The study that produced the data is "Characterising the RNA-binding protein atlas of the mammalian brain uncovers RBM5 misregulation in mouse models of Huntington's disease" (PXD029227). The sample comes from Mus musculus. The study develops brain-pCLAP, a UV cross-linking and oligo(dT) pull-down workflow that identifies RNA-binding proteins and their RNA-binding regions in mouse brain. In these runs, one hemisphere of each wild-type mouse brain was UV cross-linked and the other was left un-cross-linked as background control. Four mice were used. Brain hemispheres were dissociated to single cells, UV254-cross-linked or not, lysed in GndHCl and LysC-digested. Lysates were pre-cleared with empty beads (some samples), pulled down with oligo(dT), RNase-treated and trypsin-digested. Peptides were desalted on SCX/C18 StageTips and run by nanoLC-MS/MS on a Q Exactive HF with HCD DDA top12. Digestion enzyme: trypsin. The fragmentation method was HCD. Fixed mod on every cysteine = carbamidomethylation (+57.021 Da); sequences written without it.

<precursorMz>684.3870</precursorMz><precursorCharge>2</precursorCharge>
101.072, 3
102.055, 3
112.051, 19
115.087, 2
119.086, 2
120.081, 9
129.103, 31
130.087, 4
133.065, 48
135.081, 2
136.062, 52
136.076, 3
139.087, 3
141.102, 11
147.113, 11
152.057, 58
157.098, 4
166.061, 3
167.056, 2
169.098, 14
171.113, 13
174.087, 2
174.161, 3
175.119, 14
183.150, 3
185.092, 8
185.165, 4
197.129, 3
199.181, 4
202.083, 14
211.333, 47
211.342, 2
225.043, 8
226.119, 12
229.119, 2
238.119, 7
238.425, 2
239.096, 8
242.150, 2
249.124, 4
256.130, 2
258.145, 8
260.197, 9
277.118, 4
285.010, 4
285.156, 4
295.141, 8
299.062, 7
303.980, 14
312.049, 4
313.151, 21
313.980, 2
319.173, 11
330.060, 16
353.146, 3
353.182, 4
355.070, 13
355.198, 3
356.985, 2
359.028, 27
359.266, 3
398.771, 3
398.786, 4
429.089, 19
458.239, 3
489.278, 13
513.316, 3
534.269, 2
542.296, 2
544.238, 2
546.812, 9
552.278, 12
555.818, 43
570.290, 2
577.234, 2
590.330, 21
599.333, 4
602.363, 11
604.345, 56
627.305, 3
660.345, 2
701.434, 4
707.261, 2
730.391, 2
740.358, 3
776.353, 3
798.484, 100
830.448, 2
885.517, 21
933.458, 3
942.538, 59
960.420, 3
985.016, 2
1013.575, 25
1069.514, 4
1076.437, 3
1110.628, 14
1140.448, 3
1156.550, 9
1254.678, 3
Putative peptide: LGSPAGSPVLGISGR
Probability: 0.99
Modifications: none | Chemical formula: C59H102N18O19 | Precursor mass error: +1.9 ppm | Explained intensity: 39% | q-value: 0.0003 | From protein: Diacylglycerol kinase theta (Dgkq, Q6P5E8) | Residues: 20-34 | Organism: Mus musculus | Residues whose order the peaks leave open: G11-I12, S13-G14
Peak assignments: 171.113 is b2 | 175.119 is y1 | 226.119 is int(PAG) | 238.119 is int(SPA-H2O) | 256.130 is int(SPA) | 258.145 is b3 | 313.151 is int(GSPA) | 319.173 is y3 | 355.198 is b4 | 489.278 is y5 | 542.296 is a7 | 546.812 is y12-H2O²⁺ | 552.278 is b7-H2O | 555.818 is y12²⁺ | 570.290 is b7 | 590.330 is y13-H2O²⁺ | 599.333 is y13²⁺ | 602.363 is y6 | 701.434 is y7 | 798.484 is y8 | 885.517 is y9 | 942.538 is y10 | 1013.575 is y11 | 1110.628 is y12 | 1254.678 is y14